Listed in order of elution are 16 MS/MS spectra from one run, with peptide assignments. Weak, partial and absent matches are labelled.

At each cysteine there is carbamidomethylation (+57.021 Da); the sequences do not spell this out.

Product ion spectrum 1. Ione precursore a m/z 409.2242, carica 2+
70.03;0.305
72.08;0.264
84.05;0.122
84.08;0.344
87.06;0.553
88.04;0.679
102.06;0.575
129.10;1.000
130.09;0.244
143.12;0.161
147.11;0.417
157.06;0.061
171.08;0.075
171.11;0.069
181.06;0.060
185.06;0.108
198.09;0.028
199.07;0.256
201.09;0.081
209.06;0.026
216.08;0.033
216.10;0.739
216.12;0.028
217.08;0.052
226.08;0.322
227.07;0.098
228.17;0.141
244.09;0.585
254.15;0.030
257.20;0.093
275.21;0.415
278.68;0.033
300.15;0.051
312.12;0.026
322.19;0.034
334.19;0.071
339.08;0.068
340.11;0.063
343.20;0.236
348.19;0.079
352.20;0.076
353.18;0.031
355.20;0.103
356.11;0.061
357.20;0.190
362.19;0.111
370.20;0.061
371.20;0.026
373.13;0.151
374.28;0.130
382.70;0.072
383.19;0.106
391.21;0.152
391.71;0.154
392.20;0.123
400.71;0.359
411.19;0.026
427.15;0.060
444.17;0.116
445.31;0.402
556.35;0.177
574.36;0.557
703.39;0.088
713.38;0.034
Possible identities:
1. NEEAVKK | 0.99
Interpreted peaks:
- imm(V), 72.08
- imm(E-H2O), 84.05
- imm(K-NH3), 84.08
- a1, 87.06
- imm(E), 102.06
- y1-H2O, 129.10
- y1-NH3, 130.09
- int(AV-CO), 143.12
- y1, 147.11
- int(AV), 171.11
- int(EA), 201.09
- a2, 216.10
- b2-H2O, 226.08
- b2-NH3, 227.07
- int(VK), 228.17
- b2, 244.09
- y2-H2O, 257.20
- y2, 275.21
- y5-H2O^2, 278.68
- int(EAV), 300.15
- y6-H2O^2, 343.20
- y6^2, 352.20
- b3-NH3, 356.11
- b3, 373.13
- y3, 374.28
- prec-NH3^2, 400.71
- b4-NH3, 427.15
- b4, 444.17
- y4, 445.31
- y5-H2O, 556.35
- y5, 574.36
- y6, 703.39

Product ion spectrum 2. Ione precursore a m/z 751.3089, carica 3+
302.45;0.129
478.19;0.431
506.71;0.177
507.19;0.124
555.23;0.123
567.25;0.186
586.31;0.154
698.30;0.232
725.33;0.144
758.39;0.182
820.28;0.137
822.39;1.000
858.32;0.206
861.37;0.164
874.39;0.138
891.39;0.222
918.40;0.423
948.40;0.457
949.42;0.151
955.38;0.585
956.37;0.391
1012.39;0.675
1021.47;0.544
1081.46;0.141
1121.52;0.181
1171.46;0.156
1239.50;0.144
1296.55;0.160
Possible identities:
1. KEDSCQLGYSAGPCM[+15.9949]GMTSR at M+1 | 0.35
2. something unlisted | 0.65
Interpreted peaks:
- y8^2, 478.19
- y9^2, 506.71
- y6, 698.30
- y7, 858.32
- b7, 861.37
- b8, 918.40
- y8, 955.38
- y9, 1012.39
- b9, 1081.46
- b12, 1296.55

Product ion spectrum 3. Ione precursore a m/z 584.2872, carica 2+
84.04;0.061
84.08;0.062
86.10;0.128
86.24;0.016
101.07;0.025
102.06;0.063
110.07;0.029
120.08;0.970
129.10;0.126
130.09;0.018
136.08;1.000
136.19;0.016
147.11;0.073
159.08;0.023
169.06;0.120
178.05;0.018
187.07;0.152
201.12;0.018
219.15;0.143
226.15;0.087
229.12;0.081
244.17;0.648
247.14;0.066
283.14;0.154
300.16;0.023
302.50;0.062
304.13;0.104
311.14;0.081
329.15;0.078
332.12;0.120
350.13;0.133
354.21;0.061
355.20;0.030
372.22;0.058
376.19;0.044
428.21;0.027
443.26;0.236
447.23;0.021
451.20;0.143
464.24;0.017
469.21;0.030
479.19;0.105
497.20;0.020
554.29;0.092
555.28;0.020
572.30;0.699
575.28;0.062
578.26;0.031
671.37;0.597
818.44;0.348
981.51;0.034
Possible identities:
1. Q[+0.9840]GYFVEAQPK | 0.99
Interpreted peaks:
- imm(E-H2O), 84.04
- imm(K-NH3), 84.08
- imm(Q), 101.07
- a1, 102.06
- imm(F), 120.08
- y1-H2O, 129.10
- y1-NH3, 130.09
- imm(Y), 136.08
- y1, 147.11
- a2, 159.08
- b2-H2O, 169.06
- b2, 187.07
- int(VE-CO), 201.12
- int(FV-CO), 219.15
- y2-H2O, 226.15
- int(VE), 229.12
- y2, 244.17
- int(FV), 247.14
- int(YF-CO), 283.14
- int(VEA), 300.16
- int(YF), 311.14
- int(EAQ), 329.15
- b3-H2O, 332.12
- b3, 350.13
- y3-H2O, 354.21
- y3-NH3, 355.20
- y3, 372.22
- int(FVE), 376.19
- int(VEAQ), 428.21
- y4, 443.26
- int(FVEA), 447.23
- a4, 469.21
- b4-H2O, 479.19
- b4, 497.20
- y5-H2O, 554.29
- y5-NH3, 555.28
- y5, 572.30
- prec-H2O^2, 575.28
- b5-H2O, 578.26
- y6, 671.37
- y7, 818.44
- y8, 981.51

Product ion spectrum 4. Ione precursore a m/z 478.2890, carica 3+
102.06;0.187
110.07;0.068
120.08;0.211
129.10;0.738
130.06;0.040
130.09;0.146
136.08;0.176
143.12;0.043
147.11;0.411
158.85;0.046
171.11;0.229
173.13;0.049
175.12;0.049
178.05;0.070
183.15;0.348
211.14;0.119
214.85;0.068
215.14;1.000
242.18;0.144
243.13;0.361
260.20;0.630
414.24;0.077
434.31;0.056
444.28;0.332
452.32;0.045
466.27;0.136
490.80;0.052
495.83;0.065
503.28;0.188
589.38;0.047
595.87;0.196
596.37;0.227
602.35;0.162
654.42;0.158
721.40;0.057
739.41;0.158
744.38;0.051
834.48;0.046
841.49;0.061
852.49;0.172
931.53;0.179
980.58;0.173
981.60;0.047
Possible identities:
1. LEPLKLHVAGN[+0.9840]LK | 0.99
Interpreted peaks:
- imm(E), 102.06
- imm(H), 110.07
- y1-H2O, 129.10
- y1-NH3, 130.09
- int(VA-CO), 143.12
- y1, 147.11
- int(VA), 171.11
- int(PL-CO), 183.15
- int(PL), 211.14
- a2, 215.14
- y2-H2O, 242.18
- b2, 243.13
- y2, 260.20
- int(PLKL), 452.32
- y9^2, 490.80
- y5, 503.28
- int(PLKLH), 589.38
- y11^2, 595.87
- y11^2 M+1, 596.37
- y6, 602.35
- y7, 739.41
- y8, 852.49
- y9, 980.58

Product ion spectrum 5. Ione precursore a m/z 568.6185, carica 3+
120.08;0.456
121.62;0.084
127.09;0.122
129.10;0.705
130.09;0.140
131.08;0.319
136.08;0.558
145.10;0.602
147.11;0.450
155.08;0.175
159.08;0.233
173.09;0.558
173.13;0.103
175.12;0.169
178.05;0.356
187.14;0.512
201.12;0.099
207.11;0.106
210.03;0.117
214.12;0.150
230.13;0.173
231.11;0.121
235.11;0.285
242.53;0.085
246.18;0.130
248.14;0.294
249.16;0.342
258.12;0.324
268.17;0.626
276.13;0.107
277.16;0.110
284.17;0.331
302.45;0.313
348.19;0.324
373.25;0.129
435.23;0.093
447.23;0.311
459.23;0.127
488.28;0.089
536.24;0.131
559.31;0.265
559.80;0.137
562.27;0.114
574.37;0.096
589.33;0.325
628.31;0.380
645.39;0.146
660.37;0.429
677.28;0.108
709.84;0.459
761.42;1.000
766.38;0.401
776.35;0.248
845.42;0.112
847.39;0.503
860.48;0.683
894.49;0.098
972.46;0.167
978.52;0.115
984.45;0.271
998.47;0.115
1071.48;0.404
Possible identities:
1. ATLYALSHAVN[+0.9840]N[+0.9840]YHK | 0.98
Interpreted peaks:
- y1-H2O, 129.10
- y1-NH3, 130.09
- imm(Y), 136.08
- a2, 145.10
- y1, 147.11
- b2-H2O, 155.08
- b2, 173.09
- b3-H2O, 268.17
- y2, 284.17
- int(LYA), 348.19
- y3, 447.23
- y9^2, 536.24
- y4, 562.27
- y11^2, 628.31
- y5, 677.28
- y12^2, 709.84
- y13^2, 766.38
- y6, 776.35
- y7, 847.39
- y8, 984.45
- y9, 1071.48

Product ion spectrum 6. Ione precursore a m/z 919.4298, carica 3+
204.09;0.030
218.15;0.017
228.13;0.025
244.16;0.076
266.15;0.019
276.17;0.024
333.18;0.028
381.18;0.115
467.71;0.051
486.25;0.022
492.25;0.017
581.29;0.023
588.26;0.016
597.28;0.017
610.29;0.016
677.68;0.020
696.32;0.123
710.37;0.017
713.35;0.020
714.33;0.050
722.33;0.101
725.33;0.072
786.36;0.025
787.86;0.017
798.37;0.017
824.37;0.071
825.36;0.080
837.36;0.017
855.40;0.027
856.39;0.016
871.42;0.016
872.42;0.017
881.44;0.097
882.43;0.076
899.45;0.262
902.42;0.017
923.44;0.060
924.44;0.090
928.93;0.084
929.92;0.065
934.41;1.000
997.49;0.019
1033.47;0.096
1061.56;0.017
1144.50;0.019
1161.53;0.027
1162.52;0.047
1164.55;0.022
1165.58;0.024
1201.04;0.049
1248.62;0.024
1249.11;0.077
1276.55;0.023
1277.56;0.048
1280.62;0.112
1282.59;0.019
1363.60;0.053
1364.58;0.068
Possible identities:
1. EGVQKEDIPPADLSDQ[+0.9840]VPDTESETR | 0.30
2. EGVQKEDIPPADLSDQVPDTESETR at M+1 | 0.15
3. something unlisted | 0.55
Interpreted peaks (best match):
- int(VQ), 228.13
- int(PPA), 266.15
- y2, 276.17
- int(PPAD), 381.18
- y8^2, 467.71
- int(KEDI), 486.25
- y4, 492.25
- int(PPADLS), 581.29
- y6, 722.33
- b7, 786.36
- y7, 837.36
- b8-H2O, 881.44
- b8-NH3, 882.43
- b8, 899.45
- y8, 934.41
- y9, 1033.47
- y10-H2O, 1144.50
- y10, 1162.52
- y11, 1277.56
- b24-H2O^2, 1282.59
- y12, 1364.58

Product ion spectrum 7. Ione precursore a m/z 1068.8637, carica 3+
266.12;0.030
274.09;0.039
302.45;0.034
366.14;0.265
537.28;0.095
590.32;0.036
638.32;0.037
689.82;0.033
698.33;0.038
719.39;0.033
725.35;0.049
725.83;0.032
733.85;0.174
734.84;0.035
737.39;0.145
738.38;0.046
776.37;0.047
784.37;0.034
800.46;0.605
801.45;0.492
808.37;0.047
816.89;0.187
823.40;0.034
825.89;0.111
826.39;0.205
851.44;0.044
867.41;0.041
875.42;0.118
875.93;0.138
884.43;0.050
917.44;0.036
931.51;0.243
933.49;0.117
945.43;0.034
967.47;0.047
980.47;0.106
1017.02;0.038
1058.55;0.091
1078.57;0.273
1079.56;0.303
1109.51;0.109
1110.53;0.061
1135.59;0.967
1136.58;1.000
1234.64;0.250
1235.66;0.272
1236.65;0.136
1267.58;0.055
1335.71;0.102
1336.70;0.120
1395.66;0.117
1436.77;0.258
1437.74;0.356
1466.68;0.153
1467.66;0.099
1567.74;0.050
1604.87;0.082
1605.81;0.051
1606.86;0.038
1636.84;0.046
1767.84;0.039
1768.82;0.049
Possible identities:
1. HQGTITVNEEGTQATTVTTVGFMPLSTQVR at M+1 | 0.80
2. something unlisted | 0.20
Interpreted peaks:
- b2, 266.12
- b5, 537.28
- y5, 590.32
- b6, 638.32
- b13-NH3^2, 689.82
- b13^2, 698.33
- b7-H2O, 719.39
- b14-NH3^2, 725.35
- b14^2, 733.85
- b7, 737.39
- b15^2, 784.37
- y7, 800.46
- b16-H2O^2, 825.89
- b16-NH3^2, 826.39
- b8, 851.44
- b17-H2O^2, 875.42
- b17-NH3^2, 875.93
- b17^2, 884.43
- y8, 931.51
- b9, 980.47
- y9, 1078.57
- b10, 1109.51
- y10, 1135.59
- y11, 1234.64
- b12, 1267.58
- y12, 1335.71
- y12 M+1, 1336.70
- b13, 1395.66
- y13, 1436.77
- b14, 1466.68
- b15, 1567.74
- b17, 1767.84

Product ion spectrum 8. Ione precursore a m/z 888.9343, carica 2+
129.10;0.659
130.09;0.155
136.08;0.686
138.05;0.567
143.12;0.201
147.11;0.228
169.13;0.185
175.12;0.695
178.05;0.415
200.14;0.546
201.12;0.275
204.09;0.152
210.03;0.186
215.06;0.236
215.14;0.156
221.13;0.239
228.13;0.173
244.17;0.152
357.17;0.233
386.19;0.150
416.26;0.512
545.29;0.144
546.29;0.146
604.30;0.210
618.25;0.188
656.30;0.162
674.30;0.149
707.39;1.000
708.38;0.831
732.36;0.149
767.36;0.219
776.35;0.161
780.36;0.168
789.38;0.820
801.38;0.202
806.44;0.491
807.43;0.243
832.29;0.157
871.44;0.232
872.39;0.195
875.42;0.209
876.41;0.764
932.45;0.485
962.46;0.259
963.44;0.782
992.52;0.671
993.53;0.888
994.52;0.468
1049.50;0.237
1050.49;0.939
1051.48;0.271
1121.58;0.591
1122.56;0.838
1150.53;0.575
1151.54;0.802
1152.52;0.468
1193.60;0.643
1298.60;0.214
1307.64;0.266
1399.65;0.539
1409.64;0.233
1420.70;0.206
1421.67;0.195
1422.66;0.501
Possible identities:
1. NLQNNAEWVYQ[+0.9840]GAIR | 0.45
2. NLQ[+0.9840]NNAEWVYQGAIR | 0.15
3. NLQNN[+0.9840]AEWVYQGAIR | 0.10
4. something unlisted | 0.30
The peaks do not settle the modification site.
Interpreted peaks (best match):
- imm(Y), 136.08
- y1, 175.12
- a2, 200.14
- b2, 228.13
- y4, 416.26
- y6, 708.38
- y7, 807.43
- y8, 993.53
- y9, 1122.56
- y10, 1193.60
- y11, 1307.64
- y12, 1421.67

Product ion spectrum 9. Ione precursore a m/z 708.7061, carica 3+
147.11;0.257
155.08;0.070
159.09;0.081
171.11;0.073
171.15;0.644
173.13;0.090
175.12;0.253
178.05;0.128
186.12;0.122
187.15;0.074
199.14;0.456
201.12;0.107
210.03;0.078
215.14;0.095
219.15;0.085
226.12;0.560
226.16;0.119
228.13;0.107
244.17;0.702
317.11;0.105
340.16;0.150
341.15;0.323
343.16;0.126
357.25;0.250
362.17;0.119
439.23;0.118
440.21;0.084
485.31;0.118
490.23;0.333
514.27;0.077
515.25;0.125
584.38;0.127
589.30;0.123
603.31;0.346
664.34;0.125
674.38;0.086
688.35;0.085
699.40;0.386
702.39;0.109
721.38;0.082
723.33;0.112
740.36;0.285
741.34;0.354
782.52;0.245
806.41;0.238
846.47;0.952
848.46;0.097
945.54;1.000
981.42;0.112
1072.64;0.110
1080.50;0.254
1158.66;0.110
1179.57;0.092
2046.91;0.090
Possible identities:
1. VVNN[+0.9840]SPQ[+0.9840]PQNVVFDVQIPK | 0.25
2. VVN[+0.9840]NSPQ[+0.9840]PQNVVFDVQIPK | 0.20
3. VVNN[+0.9840]SPQPQ[+0.9840]NVVFDVQIPK | 0.20
4. VVN[+0.9840]NSPQPQ[+0.9840]NVVFDVQIPK | 0.15
5. something unlisted | 0.20
The peaks do not settle the modification site.
Interpreted peaks (best match):
- y1, 147.11
- a2, 171.15
- b2, 199.14
- int(PQ), 226.12
- y2-H2O, 226.16
- int(VQ), 228.13
- y2, 244.17
- int(NN[+0.9840]S), 317.11
- int(PQN), 340.16
- int(DVQ), 343.16
- y3, 357.25
- int(VFD), 362.17
- int(PQNV), 439.23
- y4, 485.31
- int(FDVQ), 490.23
- b5, 515.25
- y5, 584.38
- y6, 699.40
- b7-H2O, 723.33
- b7, 741.34
- y7, 846.47
- y8, 945.54
- b10, 1080.50
- y10, 1158.66
- b11, 1179.57

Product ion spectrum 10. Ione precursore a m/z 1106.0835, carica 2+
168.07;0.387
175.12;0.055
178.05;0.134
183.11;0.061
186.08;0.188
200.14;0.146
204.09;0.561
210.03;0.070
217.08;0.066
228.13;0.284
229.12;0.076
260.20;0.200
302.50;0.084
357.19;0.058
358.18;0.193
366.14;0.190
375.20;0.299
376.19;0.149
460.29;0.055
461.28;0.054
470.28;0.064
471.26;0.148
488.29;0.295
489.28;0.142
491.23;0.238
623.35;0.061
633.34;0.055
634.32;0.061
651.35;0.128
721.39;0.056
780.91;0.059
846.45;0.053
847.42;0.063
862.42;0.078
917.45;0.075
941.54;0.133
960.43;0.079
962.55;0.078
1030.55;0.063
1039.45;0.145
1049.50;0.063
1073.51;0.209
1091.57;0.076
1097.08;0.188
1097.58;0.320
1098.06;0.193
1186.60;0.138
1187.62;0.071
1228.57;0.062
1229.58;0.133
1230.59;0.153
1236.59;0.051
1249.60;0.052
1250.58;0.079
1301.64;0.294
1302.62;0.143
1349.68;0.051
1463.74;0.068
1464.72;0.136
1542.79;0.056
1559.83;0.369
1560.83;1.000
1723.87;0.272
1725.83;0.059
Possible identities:
1. QVFLYPEKDEPTYILN[+0.9840]IK | 0.70
2. something unlisted | 0.30
Interpreted peaks:
- a2, 200.14
- b2, 228.13
- int(LN[+0.9840]), 229.12
- y2, 260.20
- b3-H2O, 357.19
- b3-NH3, 358.18
- b3, 375.20
- a4, 460.29
- b4-H2O, 470.28
- b4-NH3, 471.26
- b4, 488.29
- a5, 623.35
- b5-H2O, 633.34
- b5-NH3, 634.32
- b5, 651.35
- y13^2, 780.91
- b14^2, 862.42
- y8, 962.55
- prec-H2O^2, 1097.08
- prec-NH3^2, 1097.58
- b10, 1249.60
- y12, 1463.74
- y13-H2O, 1542.79
- y13, 1560.83
- b14, 1723.87

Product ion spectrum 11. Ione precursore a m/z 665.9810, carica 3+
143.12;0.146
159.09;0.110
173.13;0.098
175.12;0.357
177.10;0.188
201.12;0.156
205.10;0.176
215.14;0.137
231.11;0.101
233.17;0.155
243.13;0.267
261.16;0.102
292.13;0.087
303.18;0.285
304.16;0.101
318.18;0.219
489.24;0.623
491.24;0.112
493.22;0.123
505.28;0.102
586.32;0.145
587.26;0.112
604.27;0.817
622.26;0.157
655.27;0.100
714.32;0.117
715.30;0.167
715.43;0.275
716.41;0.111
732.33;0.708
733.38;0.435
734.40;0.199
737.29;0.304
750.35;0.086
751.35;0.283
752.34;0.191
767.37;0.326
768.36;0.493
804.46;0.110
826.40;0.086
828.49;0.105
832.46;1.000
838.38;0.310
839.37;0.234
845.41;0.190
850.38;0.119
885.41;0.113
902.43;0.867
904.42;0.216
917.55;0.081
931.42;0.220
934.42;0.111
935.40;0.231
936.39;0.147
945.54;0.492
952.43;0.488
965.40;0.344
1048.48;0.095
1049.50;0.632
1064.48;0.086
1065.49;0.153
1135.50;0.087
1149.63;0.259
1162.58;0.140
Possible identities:
1. LPQQ[+0.9840]ANDYLNSFNWER | 0.30
2. LPQ[+0.9840]QANDYLNSFNWER | 0.30
3. LPQQAN[+0.9840]DYLNSFNWER | 0.25
4. LPQQANDYLNSFNWER at M+1 | 0.15
Interpreted peaks (best match):
- imm(W), 159.09
- y1, 175.12
- y2, 304.16
- y4-NH3, 587.26
- int(PQQ[+0.9840]AND), 655.27
- b7-H2O, 750.35
- y5, 751.35
- b7, 768.36
- y6, 838.38
- b8, 931.42
- y7-H2O, 934.42
- y7-NH3, 935.40
- y7, 952.43
- y8-NH3, 1048.48
- y8, 1065.49

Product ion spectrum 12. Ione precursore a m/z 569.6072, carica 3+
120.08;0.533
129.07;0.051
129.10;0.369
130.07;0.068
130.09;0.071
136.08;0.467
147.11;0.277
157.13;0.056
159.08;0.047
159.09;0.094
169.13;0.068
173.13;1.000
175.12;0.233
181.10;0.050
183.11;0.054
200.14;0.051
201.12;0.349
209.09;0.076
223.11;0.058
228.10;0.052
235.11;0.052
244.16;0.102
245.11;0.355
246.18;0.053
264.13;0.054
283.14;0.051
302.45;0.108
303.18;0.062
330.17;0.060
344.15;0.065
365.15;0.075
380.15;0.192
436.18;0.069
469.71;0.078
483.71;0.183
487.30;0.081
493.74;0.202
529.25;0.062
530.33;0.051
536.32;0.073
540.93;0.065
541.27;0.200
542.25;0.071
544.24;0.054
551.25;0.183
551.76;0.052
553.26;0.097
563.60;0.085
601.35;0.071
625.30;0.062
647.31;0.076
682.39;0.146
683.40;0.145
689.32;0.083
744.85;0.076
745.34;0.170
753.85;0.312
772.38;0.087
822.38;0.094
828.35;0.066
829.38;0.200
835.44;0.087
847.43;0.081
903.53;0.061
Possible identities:
1. SLEYLDLSFNQIAR with a calcium ion in place of two protons (+37.947 Da) (unlocalised) | 0.90
Interpreted peaks:
- imm(F), 120.08
- imm(Y), 136.08
- a2, 173.13
- y1, 175.12
- b2-H2O, 183.11
- b2, 201.12
- int(SF), 235.11
- b3, 330.17
- int(LD[+37.9469]L), 380.15
- y4, 487.30
- y9-H2O^2, 542.25
- y9^2, 551.25
- prec-H2O^3, 563.60
- y11^2, 689.32
- y12-NH3^2, 745.34
- y12^2, 753.85
- y7, 835.44

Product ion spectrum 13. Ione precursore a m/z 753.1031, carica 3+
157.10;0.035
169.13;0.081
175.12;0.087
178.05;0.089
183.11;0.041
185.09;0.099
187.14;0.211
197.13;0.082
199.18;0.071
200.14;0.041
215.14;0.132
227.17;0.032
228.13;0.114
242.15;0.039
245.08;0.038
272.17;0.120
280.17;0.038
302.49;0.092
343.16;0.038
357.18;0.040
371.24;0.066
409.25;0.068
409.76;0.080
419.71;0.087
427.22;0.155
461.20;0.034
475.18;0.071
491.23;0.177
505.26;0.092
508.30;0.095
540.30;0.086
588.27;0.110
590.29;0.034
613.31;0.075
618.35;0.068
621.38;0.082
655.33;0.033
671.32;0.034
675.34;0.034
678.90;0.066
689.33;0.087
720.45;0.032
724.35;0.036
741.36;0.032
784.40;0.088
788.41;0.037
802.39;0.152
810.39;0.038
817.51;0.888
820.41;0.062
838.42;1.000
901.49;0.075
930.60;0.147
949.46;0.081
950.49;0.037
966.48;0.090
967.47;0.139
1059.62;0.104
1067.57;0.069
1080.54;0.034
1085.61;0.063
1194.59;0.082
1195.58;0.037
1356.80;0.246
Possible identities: none found

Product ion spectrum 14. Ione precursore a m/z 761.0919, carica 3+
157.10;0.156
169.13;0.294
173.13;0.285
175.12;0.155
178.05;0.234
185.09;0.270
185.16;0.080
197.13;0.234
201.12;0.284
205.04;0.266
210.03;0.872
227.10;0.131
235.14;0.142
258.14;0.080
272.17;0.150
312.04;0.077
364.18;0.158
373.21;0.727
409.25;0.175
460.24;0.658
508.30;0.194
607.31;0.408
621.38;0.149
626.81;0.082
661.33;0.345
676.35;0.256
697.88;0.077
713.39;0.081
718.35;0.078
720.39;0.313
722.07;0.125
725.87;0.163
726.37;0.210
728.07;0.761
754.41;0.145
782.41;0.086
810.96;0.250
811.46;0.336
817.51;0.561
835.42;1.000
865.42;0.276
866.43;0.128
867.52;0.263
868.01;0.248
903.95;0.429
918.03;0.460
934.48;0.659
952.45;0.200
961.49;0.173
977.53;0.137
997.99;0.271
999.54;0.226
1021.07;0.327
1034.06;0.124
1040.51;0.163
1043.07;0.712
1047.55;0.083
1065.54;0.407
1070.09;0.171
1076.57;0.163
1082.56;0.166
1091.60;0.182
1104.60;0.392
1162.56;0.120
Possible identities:
1. VPSYTLILPSLELPVLHVPR plus a calcium ion in place of two protons (+37.947 Da), site not determined | 0.90
Interpreted peaks:
- a2, 169.13
- y1, 175.12
- b2, 197.13
- y2, 272.17
- y7^2, 409.25
- y4, 508.30
- y5, 621.38
- y12^2, 697.88
- y19^3, 728.07
- y13^2, 754.41
- y14^2, 810.96
- y14^2 M+1, 811.46
- y7, 817.51
- y15^2, 867.52
- y16^2, 918.03
- y17^2, 999.54
- y18-H2O^2, 1034.06
- y18^2, 1043.07
- y19^2, 1091.60

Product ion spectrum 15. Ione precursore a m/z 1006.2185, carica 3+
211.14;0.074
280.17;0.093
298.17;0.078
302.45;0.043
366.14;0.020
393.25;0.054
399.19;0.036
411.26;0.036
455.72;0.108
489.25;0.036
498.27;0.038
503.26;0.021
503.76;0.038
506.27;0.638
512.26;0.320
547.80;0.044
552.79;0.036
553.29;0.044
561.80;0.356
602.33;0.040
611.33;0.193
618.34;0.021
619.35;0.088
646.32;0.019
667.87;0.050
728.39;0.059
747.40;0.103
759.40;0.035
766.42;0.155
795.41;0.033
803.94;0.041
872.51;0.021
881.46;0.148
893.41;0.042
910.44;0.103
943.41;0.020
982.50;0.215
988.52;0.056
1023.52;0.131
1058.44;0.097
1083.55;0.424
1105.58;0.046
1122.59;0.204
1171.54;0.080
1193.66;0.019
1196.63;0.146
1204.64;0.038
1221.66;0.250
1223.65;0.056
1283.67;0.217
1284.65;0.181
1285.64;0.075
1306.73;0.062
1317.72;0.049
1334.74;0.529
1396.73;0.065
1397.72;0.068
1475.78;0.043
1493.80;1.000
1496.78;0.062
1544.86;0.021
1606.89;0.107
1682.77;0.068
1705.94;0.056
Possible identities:
1. PRVSQMLILTPFQGQGHGAQLLETVHR at M+3 | 0.10
2. GVIQ[+0.9840]VAGITEVSTINAKEIMQLLMKGNR at M+2 | 0.10
3. GVIQVAGITEVSTIN[+0.9840]AKEIMQLLMKGNR at M+2 | 0.10
4. something unlisted | 0.70
Interpreted peaks (best match):
- b13-H2O^2, 747.40
- b7-NH3, 795.41
- y18^2, 988.52
- y22^2, 1223.65
- y12, 1317.72
- b13-H2O, 1493.80

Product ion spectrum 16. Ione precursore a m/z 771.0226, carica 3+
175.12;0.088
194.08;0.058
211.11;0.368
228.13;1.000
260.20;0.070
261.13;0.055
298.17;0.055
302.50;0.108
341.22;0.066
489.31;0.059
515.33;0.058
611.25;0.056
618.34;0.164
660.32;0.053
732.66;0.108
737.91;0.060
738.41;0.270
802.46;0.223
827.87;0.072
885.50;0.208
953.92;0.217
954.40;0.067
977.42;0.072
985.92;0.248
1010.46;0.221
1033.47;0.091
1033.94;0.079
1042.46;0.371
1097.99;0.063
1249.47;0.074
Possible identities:
1. VQLSNDFDEYIM[+15.9949]AIEQTIK with a potassium ion in place of a proton (+37.956 Da) (unlocalised) | 0.40
2. something unlisted | 0.60
Interpreted peaks:
- b2-NH3, 211.11
- b2, 228.13
- y2, 260.20
- b3, 341.22
- y4, 489.31
- y5, 618.34
- y7, 802.46
- y13^2, 827.87
- y8-CH4SO, 885.50
- y16-CH4SO^2, 953.92
- y16-NH3^2, 977.42
- y16^2, 985.92
- y17-CH4SO^2, 1010.46
- y17-H2O^2, 1033.47
- y17-NH3^2, 1033.94
- y17^2, 1042.46
- y18-NH3^2, 1097.99
- b10, 1249.47

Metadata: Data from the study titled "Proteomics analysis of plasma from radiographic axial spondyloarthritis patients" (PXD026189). The specimen is from Homo sapiens. The sample: material: depleted plasma; treatment: adalimumab; clinical group: axial spondyloarthritis, responder. Digestion enzyme: trypsin. Data were collected on Q Exactive HF.